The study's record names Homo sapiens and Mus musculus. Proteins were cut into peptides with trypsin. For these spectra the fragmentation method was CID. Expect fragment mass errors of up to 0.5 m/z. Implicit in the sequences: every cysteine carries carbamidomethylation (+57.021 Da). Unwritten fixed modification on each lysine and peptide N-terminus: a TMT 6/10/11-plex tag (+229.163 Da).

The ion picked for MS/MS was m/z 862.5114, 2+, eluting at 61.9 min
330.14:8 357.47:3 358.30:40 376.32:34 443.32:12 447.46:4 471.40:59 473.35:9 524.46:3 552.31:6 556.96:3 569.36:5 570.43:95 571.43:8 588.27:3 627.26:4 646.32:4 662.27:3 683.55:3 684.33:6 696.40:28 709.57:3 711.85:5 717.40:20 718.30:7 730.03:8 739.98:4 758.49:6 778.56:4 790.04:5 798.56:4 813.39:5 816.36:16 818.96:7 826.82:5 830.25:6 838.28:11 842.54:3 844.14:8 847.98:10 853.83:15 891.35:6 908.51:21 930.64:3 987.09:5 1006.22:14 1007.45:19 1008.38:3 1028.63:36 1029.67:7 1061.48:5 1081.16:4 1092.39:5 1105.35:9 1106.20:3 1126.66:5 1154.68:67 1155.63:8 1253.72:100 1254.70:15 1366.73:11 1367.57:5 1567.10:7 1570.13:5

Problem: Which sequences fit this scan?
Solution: QIPQPDVFPPK, 99%

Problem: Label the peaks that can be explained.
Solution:
a_1: 330.14
b_1 or y_1-H2O: 358.30
y_1: 376.32
a_2: 443.32
b_2: 471.40
y_2: 473.35
y_3-H2O: 552.31
y_3: 570.43
y_3 isotope: 571.43
b_4: 696.40
y_4: 717.40
y_4 isotope: 718.30
y_5-H2O: 798.56
y_5: 816.36
precursor-H2O^2+: 853.83
b_6: 908.51
b_7: 1007.45
b_7 isotope: 1008.38
y_7: 1028.63
y_7 isotope: 1029.67
a_8: 1126.66
b_8: 1154.68
b_8 isotope: 1155.63
y_9: 1253.72
y_9 isotope: 1254.70
y_10: 1366.73
y_10 isotope: 1367.57

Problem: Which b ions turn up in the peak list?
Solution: b2, b4, b6, b7 and b8.

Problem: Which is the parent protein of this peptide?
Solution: Plasma membrane calcium-transporting ATPase 4 (Atp2b4, Q6Q477, Mus musculus), residues 490 to 500.

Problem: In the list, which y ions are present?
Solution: y1, y2, y3, y4, y5, y7, y9 and y10.